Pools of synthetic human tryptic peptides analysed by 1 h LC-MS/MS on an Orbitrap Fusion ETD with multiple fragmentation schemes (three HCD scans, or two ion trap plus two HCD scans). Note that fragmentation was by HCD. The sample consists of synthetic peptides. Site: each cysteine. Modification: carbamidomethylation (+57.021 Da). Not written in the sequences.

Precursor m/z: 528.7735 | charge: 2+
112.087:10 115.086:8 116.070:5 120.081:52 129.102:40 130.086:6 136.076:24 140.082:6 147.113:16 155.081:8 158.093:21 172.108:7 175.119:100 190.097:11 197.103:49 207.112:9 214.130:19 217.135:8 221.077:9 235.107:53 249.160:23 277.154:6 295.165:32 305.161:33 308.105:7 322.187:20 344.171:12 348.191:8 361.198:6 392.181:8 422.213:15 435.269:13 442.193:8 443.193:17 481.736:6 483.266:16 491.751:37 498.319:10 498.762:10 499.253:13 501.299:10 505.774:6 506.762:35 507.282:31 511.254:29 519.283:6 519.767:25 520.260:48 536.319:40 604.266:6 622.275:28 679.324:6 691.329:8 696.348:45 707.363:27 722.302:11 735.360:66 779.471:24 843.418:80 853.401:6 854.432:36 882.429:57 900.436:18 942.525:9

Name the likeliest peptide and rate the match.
{"GRFCTIFR": 0.99}

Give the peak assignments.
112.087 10 R-NH3 immonium
115.086 8 unassigned
116.070 5 unassigned
120.081 52 F immonium
129.102 40 unassigned
130.086 6 unassigned
136.076 24 unassigned
140.082 6 unassigned
147.113 16 unassigned
155.081 8 unassigned
158.093 21 y1-NH3
172.108 7 unassigned
175.119 100 y1
190.097 11 unassigned
197.103 49 b2-NH3
207.112 9 unassigned
214.130 19 b2
217.135 8 unassigned
221.077 9 unassigned
235.107 53 unassigned
249.160 23 unassigned
277.154 6 unassigned
295.165 32 unassigned
305.161 33 y2-NH3
308.105 7 internal FC
322.187 20 y2
344.171 12 b3-NH3
348.191 8 unassigned
361.198 6 b3
392.181 8 unassigned
422.213 15 y6++
435.269 13 y3
442.193 8 unassigned
443.193 17 unassigned
481.736 6 unassigned
483.266 16 unassigned
491.751 37 y7-NH3++
498.319 10 unassigned
498.762 10 unassigned
499.253 13 unassigned
501.299 10 unassigned
505.774 6 unassigned
506.762 35 unassigned
507.282 31 unassigned
511.254 29 unassigned
519.283 6 unassigned
519.767 25 prec-H2O++
520.260 48 prec-NH3++
536.319 40 y4
604.266 6 b5-H2O
622.275 28 b5
679.324 6 y5-NH3
691.329 8 unassigned
696.348 45 y5
707.363 27 a6
722.302 11 unassigned
735.360 66 b6
779.471 24 unassigned
843.418 80 y6
853.401 6 unassigned
854.432 36 a7
882.429 57 b7
900.436 18 unassigned
942.525 9 unassigned